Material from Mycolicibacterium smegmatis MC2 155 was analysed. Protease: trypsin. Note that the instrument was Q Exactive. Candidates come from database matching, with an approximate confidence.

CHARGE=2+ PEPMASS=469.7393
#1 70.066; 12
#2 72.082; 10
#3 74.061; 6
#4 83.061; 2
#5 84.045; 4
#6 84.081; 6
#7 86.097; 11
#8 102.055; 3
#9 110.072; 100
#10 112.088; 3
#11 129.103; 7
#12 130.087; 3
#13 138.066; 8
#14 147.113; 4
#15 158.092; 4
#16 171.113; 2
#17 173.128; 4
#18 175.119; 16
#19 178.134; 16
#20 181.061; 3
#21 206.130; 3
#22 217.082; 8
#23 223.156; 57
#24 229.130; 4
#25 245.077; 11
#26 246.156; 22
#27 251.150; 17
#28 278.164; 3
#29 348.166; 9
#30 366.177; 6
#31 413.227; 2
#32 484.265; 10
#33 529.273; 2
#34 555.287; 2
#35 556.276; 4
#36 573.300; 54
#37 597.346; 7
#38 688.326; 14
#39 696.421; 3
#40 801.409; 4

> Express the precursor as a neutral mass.
That works out to 937.464 Da: (m/z − 1.00728) × 2.

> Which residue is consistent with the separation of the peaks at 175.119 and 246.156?
Gap 71.037: alanine (A), residue mass 71.037.

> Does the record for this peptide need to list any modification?
Negative.

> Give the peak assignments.
70.066 (Imm-P), 74.061 (Imm-T), 84.045 (Imm-E-H2O), 86.097 (Imm-L/I), 102.055 (Imm-E), 110.072 (Imm-H), 112.088 (Imm-R-NH3), 158.092 (y1-NH3), 175.119 (y1), 223.156 (a2), 229.130 (y2-NH3), 246.156 (y2), 251.150 (b2), 348.166 (b3-H2O), 366.177 (b3), 555.287 (y5-H2O), 556.276 (y5-NH3), 573.300 (y5), 688.326 (y6), 801.409 (y7)

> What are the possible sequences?
1) HIDPTEAR (99%)